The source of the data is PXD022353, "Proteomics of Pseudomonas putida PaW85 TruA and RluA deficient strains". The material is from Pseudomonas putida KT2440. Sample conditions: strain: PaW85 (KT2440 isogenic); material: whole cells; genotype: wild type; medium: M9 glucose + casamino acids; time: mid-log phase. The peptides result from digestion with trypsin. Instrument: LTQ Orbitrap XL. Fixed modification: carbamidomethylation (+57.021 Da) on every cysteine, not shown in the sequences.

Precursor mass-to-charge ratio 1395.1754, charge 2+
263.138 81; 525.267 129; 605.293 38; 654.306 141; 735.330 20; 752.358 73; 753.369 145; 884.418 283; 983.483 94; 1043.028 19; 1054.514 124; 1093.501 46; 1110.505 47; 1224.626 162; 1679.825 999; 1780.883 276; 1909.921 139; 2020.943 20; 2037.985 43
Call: YVVENFQETPSVGDGLAVMVESYQK
Assignment confidence: 99%
Also possible: none in contention
PTMs: none; Calculated monoisotopic mass: 2788.3266 Da; Mass error: +3.5 ppm; Matched intensity: 98%; Bonds covered: 13 of 24; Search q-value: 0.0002; From protein: Outer membrane protein assembly factor BamD (bamD, Q88Q73); Protein positions: 199-223; Residues whose order the peaks leave open: Y1-V2, V3-N5, P10-D14, G15-L16, S22-K25
Peaks accounted for: 263.138 [b2] | 525.267 [y4] | 605.293 [b5] | 654.306 [y5] | 735.330 [b6-NH3] | 752.358 [b6] | 753.369 [y6] | 884.418 [y7] | 983.483 [y8] | 1054.514 [y9] | 1110.505 [b9] | 1224.626 [y11] | 1679.825 [y16] | 1780.883 [y17] | 1909.921 [y18] | 2020.943 [y19-NH3] | 2037.985 [y19]